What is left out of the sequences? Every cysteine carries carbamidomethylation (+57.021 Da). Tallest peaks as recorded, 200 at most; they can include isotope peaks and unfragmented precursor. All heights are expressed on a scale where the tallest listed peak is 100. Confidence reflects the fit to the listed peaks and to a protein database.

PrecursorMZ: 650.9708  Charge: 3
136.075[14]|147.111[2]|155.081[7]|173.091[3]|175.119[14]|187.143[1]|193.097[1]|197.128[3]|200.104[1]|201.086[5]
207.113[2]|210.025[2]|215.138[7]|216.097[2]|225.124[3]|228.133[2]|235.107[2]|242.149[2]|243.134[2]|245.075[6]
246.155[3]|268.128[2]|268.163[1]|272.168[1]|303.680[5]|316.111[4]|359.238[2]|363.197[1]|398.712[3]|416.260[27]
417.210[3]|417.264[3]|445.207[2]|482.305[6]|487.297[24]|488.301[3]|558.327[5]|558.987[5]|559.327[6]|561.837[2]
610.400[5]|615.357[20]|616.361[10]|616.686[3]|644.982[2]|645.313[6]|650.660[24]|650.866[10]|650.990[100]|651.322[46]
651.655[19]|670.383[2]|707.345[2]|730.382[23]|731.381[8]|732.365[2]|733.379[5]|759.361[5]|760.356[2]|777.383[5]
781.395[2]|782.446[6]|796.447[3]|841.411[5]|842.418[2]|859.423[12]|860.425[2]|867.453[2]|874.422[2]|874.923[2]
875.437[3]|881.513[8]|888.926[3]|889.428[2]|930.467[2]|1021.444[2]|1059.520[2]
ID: ELGYTNVDEAEDGAAGLAR [very strong, 99%]
PTMs: none
Chemical formula: C81H127N23O33
Monoisotopic mass: 1949.8967 Da
Explained intensity: 41%
Backbone bonds with an ion: 12 of 18
Measured neutral mass: 1949.891 Da
Residues the ladder does not order: E1-L2, G3-V7, D8-E9
Assigned peaks: 416.260 = y4; 487.297 = y5; 730.382 = y8; 615.357 = y7; 136.075 = immonium Y; 175.119 = y1; 859.423 = y9; 616.361 = y7+i; 731.381 = y8+i; 215.138 = a2; 245.075 = int DE; 558.327 = y6; 841.411 = y9-18; 201.086 = int EA; 777.383 = b7; 759.361 = b7-18; 316.111 = int DEA; 417.264 = y4+i; 488.301 = y5+i; 246.155 = y2; 173.091 = int EA-28; 225.124 = b2-18; 930.467 = y10; 860.425 = y9+i; 1021.444 = b9; 359.238 = y3; 842.418 = y9-18+i; 242.149 = int AGL; 445.207 = b4-18; 216.097 = int TN; 243.134 = b2; 200.104 = int GAA

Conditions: Taxon: Burkholderia sp. H5.7(2011). Conditions of this sample: strain: SRS-46; genome: SAMN08567954; material: cells; treatment: untreated (no uranium); dose: 0 µM uranium; time: 1 day; medium: 4 M medium with 0.04% yeast extract. Protein digestion was performed with trypsin. Acquisition instrument: Q Exactive.